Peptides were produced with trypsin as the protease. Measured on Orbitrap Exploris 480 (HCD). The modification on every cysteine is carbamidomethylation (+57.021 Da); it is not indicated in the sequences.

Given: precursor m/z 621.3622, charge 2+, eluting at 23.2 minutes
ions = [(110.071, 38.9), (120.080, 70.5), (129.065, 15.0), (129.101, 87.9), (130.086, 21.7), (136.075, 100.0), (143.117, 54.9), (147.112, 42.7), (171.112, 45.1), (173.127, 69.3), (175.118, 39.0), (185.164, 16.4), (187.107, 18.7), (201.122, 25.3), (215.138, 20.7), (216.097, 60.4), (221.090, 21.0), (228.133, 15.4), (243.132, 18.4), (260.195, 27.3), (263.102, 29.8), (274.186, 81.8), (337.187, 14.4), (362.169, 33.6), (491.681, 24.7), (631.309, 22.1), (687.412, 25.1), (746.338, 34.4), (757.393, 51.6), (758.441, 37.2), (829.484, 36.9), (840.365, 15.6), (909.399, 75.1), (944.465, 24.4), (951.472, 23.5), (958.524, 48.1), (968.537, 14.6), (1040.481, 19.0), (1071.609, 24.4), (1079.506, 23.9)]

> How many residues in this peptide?
A total of 12 residues.

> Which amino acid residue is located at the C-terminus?
R (arginine).

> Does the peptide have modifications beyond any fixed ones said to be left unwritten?
The answer is no.

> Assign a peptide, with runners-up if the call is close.
AVIEAAGIKDVR [99%]

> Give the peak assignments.
143.117	a2
171.112	b2
175.118	y1
274.186	y2
687.412	y6
758.441	y7
829.484	y8
958.524	y9
968.537	b10
1071.609	y10